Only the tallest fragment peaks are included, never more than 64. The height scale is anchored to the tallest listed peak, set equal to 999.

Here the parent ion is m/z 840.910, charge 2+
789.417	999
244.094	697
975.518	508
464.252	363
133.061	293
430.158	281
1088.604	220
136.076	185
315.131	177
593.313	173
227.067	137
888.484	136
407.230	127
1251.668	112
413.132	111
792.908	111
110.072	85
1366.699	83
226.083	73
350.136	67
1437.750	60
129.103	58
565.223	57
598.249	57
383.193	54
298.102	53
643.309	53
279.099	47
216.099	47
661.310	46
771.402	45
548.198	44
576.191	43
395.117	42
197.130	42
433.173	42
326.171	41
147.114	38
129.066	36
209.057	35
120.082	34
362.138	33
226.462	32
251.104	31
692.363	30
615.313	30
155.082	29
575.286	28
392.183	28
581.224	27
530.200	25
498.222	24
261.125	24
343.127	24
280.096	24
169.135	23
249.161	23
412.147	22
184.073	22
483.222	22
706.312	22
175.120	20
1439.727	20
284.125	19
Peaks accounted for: {"y1": 147.114, "y3": 407.230, "y4": 464.252, "y6": 692.363, "y7": 789.417, "y8": 888.484, "y9": 975.518, "y10": 1088.604, "y11": 1251.668, "y12": 1366.699, "b2": 244.094, "b3": 315.131, "b4": 430.158, "b6": 706.312, "y1-H2O": 129.103, "y5-H2O": 575.286, "y7-H2O": 771.402, "b2-H2O": 226.083, "b2-NH3": 227.067, "b3-NH3": 298.102, "b4-H2O": 412.147, "b4-NH3": 413.132, "b5-NH3": 576.191, "a2": 216.099, "int GP": 155.082, "int VP-CO": 169.135, "int VP": 197.130, "int DY-CO": 251.104, "int PY": 261.125, "int DY": 279.099, "int EGP": 284.125, "int PVE": 326.171, "int ADY": 350.136, "int PVEG": 383.193, "int DYI": 392.183, "int PVEGPY": 643.309, "Y immonium": 136.076}
Peptide matches:
1. DQADYISVPVEGPYK: 99%
Molecular formula: C76H113N17O26 | Calculated monoisotopic mass: 1679.8043 Da | Share of listed intensity explained: 78% | Bond coverage: 11 of 14 | Residues whose order the peaks leave open: D1-Q2, V10-E11, P13-Y14

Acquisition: Protein digestion was performed with trypsin. The fragmentation method was HCD.